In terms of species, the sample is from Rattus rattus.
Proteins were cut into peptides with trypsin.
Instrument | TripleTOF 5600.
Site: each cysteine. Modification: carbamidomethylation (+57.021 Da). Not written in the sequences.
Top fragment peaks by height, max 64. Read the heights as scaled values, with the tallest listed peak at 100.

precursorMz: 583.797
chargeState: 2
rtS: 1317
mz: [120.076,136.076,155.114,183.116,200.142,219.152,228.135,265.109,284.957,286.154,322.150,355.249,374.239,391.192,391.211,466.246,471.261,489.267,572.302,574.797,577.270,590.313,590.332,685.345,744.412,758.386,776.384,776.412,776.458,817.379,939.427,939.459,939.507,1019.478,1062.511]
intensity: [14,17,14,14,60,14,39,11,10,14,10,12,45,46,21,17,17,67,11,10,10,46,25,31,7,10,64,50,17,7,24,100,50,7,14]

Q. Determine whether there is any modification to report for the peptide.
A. None to report.

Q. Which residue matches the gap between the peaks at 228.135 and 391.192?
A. The residue matching the gap of 163.057 is tyrosine (Y), residue mass 163.063.

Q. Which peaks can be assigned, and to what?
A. {"y4": 374.24, "y5 +D": 489.27, "y6 +T": 590.31, "y7 +W": 776.38, "y8 +Y": 939.46, "b2 +NL": 228.14, "b3 +Y": 391.19, "b4 +W": 577.27, "y5-H2O": 471.26, "y6-H2O": 572.30, "y7-H2O": 758.39, "a2": 200.14, "precursor-H2O^2+": 574.80, "immonium Y": 136.08}

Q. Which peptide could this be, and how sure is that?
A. NLYWTDGGLK (confidence 99%)

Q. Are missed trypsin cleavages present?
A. Zero.

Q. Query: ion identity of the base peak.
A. You are looking at y8 at m/z 939.459, which corresponds to the last 8 residues (YWTDGGLK), charge 1+.

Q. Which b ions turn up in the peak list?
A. b2, b3 and b4.

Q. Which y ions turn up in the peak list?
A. y4, y5, y6, y7 and y8.